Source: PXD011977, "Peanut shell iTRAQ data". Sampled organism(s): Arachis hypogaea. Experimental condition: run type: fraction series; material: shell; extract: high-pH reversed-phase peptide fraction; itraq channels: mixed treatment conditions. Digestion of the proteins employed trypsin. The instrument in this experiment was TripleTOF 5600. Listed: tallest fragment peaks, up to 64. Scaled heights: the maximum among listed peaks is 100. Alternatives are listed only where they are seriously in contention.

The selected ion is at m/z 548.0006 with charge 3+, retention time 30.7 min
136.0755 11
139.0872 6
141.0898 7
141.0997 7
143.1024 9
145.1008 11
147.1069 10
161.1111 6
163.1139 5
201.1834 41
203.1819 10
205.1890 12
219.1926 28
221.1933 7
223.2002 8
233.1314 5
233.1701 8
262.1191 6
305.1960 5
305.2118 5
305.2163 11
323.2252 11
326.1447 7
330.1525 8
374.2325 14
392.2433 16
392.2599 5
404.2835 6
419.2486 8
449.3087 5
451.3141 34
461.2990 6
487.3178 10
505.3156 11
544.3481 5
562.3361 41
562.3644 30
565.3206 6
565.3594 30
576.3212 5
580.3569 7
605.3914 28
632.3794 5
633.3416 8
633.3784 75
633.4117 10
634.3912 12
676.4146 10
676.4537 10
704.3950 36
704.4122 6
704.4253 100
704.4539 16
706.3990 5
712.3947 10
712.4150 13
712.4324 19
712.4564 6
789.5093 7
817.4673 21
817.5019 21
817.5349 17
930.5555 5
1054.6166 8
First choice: (+304.21)-SLGAAIIFNK(+304.21), probability 0.99
Modifications: an iTRAQ 8-plex tag on the N-terminus and an iTRAQ 8-plex tag on K10
Calculated mass: 1641.0075 Da
Error: -16.7 ppm
Explained intensity: 47%
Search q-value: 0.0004
Order not shown by the fragments: none
Peak identities:
| m/z | ion |
|---|---|
| 704.43 | b5 |
| 633.38 | b4 |
| 562.34 | b3 |
| 451.31 | y1 |
| 565.36 | y2 |
| 605.39 | a4 |
| 817.50 | b6 |
| 712.43 | y3 |
| 392.24 | b1 |
| 634.39 | b4 iso1 |
| 505.32 | b2 |
| 676.41 | a5 |
| 487.32 | b2-H2O |
| 789.51 | a6 |
| 262.12 | internal FN |
| 461.30 | y5-NH3++ |
| 930.56 | b7 |
| 305.21 | cleaved tag |
| 544.35 | b3-H2O |